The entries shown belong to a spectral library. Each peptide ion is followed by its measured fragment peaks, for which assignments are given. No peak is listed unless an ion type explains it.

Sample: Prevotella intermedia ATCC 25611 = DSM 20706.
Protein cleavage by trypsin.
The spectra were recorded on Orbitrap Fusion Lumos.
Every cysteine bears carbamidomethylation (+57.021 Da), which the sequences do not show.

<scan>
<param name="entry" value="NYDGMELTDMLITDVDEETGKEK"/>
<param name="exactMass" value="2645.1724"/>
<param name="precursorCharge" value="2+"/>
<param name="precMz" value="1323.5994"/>
<mz>136.0751 250.1184 393.1399 450.1611 562.3182 691.3578 710.2433 820.4026 1034.4962 1149.5242 1250.5702 1363.6654 1476.7351 1477.7451</mz>
<intensity>29 19 23 24 33 32 19 38 48 34 100 47 35 39</intensity>
<annotation>"Y immonium" "a2" "b3" "b4" "y5" "y6" "b6" "y7" "y9" "y10" "y11" "y12" "y13" "y13 M+1"</annotation>
</scan>
Conf.: probable, 90%

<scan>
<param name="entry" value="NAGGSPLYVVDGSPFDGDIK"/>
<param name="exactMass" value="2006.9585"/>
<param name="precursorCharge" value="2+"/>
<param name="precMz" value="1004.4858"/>
<mz>120.0803 129.1019 130.0859 136.0753 147.1124 158.0921 183.1488 186.0870 202.0817 211.1436 243.1080 260.1966 263.1387 273.1185 283.1037 300.1306 360.1548 369.1508 370.1353 374.2067 387.1624 432.2449 473.2755 532.2037 547.2724 572.3432 580.2725 645.2906 687.3670 791.3928 842.4064 878.4248 917.4359 935.4449 1050.4722 1131.5253 1149.5408 1230.6093 1248.6096 1411.6721 1524.7637 1621.8057 1822.8712</mz>
<intensity>7 3 8 7 10 14 20 30 6 24 11 30 5 6 14 7 11 10 11 33 15 40 29 40 20 12 13 10 7 81 8 14 6 71 79 7 100 8 65 41 10 42 8</intensity>
<annotation>"F immonium" "y1-H2O" "y1-NH3" "Y immonium" "y1" "a2" "int(PL-CO)" "b2" "int(GGS)" "int(PL)" "b3" "y2" "int(YV)" "int(AGGS)" "b4-NH3" "b4" "int(PFD)" "b5-H2O" "b5-NH3" "int(PLY)" "b5" "y4" "int(PLYV)" "int(PFDGD)" "y5" "int(PLYVV)" "b7-NH3" "int(PFDGDI)" "int(PLYVVD)" "y7" "b9-NH3" "y8" "y9-H2O" "y9" "y10" "y11-H2O" "y11" "y12-H2O" "y12" "y13" "y14" "y15" "y18"</annotation>
</scan>
Conf.: secure, 99%